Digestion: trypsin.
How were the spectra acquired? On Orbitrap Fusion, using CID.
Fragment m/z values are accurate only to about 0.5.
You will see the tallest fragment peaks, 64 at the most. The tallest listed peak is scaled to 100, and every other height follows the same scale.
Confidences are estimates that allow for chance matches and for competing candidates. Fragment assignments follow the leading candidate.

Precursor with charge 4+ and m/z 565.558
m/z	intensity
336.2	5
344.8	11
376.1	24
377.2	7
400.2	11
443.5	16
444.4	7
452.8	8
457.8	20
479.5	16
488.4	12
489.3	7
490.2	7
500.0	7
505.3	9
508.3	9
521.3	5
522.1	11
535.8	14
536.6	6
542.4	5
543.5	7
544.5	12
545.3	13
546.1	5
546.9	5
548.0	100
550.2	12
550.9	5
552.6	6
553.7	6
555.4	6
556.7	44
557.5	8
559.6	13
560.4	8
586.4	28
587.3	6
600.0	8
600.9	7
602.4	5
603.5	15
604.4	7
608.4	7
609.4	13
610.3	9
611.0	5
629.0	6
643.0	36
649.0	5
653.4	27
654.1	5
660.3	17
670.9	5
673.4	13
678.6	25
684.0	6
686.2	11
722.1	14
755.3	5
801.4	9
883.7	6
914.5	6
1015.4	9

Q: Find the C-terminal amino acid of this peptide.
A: Lysine, i.e. K.

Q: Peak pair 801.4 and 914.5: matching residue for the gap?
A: The gap comes to 113.1. The residue that fits is leucine or isoleucine (L/I), residue mass 113.1.

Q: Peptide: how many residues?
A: Residue count: 16.

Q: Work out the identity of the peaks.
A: 376.1 is y1, 490.2 is y2, 344.8 is y4²⁺, 452.8 is y6²⁺, 488.4 is y7²⁺, 545.3 is y8²⁺, 609.4 is y9²⁺, 673.4 is y10²⁺, 543.5 is b3, 801.4 is b5, 914.5 is b6, 586.4 is b8²⁺, 643.0 is b9²⁺, 678.6 is b10²⁺, 722.1 is b11²⁺, 377.2 is y1 iso1

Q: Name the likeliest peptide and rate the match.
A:
#1 [+229.1629]-AIEEELQEIASEPTNK[+229.1629] (99%)

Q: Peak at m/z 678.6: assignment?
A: m/z 678.6: b10²⁺, the first 10 residues (AIEEELQEIA), charge 2+.

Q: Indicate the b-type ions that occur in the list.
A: b3, b5, b6, b8, b9, b10 and b11.

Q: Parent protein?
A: Matrilin-2 (MATN2, O00339), residues 797 to 812.

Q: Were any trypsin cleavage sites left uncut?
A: Count: 0.